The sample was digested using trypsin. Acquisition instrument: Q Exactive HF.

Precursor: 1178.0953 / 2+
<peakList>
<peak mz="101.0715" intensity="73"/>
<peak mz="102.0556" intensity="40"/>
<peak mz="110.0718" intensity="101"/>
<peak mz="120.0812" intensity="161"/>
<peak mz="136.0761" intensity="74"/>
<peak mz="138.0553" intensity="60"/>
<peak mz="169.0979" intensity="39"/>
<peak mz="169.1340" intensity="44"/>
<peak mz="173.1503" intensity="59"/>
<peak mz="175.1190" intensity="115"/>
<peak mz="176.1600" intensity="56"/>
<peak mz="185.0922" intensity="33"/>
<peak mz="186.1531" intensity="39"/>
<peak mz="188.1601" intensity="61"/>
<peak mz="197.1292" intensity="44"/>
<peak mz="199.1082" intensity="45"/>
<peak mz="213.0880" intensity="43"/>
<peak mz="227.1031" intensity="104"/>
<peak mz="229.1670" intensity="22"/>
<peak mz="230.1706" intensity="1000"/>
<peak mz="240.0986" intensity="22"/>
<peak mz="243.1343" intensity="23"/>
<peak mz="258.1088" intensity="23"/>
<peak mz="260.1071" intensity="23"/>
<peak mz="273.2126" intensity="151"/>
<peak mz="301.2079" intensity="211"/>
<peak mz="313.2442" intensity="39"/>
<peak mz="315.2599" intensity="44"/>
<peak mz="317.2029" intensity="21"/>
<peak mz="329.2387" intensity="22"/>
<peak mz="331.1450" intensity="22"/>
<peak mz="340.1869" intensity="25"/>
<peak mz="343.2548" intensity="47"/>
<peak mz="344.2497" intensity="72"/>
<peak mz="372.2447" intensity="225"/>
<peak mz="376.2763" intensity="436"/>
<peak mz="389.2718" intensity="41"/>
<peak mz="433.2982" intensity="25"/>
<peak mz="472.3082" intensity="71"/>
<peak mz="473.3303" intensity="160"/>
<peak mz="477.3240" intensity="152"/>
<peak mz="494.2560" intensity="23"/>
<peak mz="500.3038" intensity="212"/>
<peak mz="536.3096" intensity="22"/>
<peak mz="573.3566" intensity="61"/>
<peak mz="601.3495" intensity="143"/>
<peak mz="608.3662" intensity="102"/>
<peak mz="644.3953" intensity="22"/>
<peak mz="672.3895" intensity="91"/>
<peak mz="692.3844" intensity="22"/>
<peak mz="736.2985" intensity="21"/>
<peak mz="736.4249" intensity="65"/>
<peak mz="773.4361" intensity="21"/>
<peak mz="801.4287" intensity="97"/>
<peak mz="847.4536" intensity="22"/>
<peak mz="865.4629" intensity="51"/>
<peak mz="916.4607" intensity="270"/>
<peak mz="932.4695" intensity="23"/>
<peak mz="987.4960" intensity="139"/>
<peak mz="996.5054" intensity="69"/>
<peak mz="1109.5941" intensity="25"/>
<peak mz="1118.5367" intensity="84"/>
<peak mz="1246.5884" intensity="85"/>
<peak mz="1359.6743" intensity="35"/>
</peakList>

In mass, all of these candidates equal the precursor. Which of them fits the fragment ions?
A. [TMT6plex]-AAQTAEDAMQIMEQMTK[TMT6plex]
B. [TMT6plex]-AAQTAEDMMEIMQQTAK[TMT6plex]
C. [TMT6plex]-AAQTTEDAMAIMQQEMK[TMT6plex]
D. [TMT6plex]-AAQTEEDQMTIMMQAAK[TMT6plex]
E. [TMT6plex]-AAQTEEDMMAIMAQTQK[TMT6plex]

Option A. Totals of matched b and y ions: 18 for A, 8 for B, 5 for C, 5 for D and 5 for E.

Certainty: 99%
Fragment ions: 101.0715 imm(Q), 102.0556 imm(E), 230.1706 tag ion, 240.0986 internal EQ-H2O, 258.1088 internal EQ, 260.1071 internal MQ, 273.2126 a1, 301.2079 b1, 331.1450 internal AMQ, 344.2497 a2, 372.2447 b2, 376.2763 y1, 472.3082 a3, 477.3240 y2, 500.3038 b3, 573.3566 a4, 601.3495 b4, 608.3662 y3, 644.3953 a5, 672.3895 b5, 736.4249 y4, 773.4361 a6, 801.4287 b6, 847.4536 y5-H2O, 865.4629 y5, 916.4607 b7, 987.4960 b8, 996.5054 y6, 1109.5941 y7, 1118.5367 b9, 1246.5884 b10, 1359.6743 b11